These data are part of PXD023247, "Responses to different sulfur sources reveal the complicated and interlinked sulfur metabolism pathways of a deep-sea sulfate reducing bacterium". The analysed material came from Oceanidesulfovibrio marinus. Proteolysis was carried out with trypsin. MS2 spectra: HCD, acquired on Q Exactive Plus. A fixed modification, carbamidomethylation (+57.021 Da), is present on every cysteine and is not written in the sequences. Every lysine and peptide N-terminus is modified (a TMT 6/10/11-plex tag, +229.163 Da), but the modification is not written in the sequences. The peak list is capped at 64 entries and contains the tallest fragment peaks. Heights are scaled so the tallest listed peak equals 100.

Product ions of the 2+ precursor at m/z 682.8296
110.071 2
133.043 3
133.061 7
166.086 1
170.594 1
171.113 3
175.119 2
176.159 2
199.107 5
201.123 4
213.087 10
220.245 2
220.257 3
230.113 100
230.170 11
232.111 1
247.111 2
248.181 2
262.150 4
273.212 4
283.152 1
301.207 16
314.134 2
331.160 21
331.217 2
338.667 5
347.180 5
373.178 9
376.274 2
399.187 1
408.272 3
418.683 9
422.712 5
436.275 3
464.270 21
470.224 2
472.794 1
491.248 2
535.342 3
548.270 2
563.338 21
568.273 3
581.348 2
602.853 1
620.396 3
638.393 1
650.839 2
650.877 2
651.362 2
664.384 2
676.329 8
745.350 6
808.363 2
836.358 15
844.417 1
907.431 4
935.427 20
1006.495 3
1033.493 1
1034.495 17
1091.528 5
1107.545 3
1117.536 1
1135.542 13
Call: TCGQCVVTPN - 99%
Modifications: only the fixed ones
Calculated mass: 1363.6427 Da
Precursor error: +1.4 ppm
Matched intensity: 61%
Peptide ends: one end was not made by the enzyme
Peak labels: {"133.061": "y1", "230.113": "y2", "331.160": "y3", "331.217": "b1", "491.248": "b2", "548.270": "b3", "676.329": "b4", "836.358": "b5", "935.427": "b6", "1034.495": "b7", "1135.542": "b8", "213.087": "y2-17", "314.134": "y3-17", "1117.536": "b8-18", "808.363": "a5", "907.431": "a6", "1006.495": "a7", "1107.545": "a8", "171.113": "internal TP-28", "199.107": "internal TP", "201.123": "internal VT", "133.043": "imm C(cam)", "230.170": "whole tag"}